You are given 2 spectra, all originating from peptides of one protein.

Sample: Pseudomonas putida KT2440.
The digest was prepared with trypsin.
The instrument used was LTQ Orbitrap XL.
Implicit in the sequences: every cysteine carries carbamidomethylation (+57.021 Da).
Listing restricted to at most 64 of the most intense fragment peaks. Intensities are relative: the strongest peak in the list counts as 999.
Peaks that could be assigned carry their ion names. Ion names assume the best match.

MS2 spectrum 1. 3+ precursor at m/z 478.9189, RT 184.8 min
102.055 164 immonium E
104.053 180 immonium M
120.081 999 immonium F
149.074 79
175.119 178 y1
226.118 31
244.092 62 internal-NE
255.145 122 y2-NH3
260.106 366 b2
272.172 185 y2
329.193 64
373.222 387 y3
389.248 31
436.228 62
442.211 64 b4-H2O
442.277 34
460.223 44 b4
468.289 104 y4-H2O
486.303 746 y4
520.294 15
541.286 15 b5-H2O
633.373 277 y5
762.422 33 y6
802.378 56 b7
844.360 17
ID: MQISVNEFLTPR
Match probability: 99%
Close rivals: none found

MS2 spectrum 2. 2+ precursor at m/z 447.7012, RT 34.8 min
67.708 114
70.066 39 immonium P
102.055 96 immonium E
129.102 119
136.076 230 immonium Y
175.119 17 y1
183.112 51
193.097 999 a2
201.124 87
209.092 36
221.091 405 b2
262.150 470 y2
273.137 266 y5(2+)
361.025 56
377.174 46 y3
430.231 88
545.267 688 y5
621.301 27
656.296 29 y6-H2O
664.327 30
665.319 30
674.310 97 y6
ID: GYEPADSR
Match probability: 99%
Close rivals: none found

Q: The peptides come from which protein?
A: DNA-directed RNA polymerase subunit alpha (rpoA, Q88QL1).

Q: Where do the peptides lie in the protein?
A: MQISVNEFLTPR (1-12), GYEPADSR (150-157).

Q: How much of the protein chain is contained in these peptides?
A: Of 333 residues, they cover 20 (6%).